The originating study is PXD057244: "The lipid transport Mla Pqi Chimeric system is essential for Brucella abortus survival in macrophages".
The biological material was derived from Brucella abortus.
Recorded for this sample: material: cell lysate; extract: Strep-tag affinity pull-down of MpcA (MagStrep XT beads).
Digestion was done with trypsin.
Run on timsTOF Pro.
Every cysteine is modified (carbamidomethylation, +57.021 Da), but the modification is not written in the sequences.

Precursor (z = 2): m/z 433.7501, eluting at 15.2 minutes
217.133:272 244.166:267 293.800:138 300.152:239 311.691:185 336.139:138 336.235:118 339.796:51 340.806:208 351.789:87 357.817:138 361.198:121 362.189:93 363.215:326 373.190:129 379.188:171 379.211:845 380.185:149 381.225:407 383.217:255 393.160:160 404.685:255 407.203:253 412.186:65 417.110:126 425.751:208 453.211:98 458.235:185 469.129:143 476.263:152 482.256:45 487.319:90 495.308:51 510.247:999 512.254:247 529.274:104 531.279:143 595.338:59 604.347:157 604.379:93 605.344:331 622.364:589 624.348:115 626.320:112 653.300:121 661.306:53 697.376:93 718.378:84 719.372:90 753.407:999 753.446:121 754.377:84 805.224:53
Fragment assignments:
510.247  internal MQLH
753.407  y6+
379.211  internal QLH
622.364  y5+
381.225  y3+
605.344  y5-NH3+
363.215  y3-H2O+
217.133  a2+
244.166  y2+
311.691  y5++
476.263  internal QLHP
373.190  b3+
Assignment: LMQLHPK (highly likely, 95%)
Modified residues: none | Chemical formula: C39H67N11O9S | Monoisotopic mass: 865.4844 Da | Error: +1.4 ppm | Share of listed intensity explained: 51% | Cleavages seen: 5 of 6 | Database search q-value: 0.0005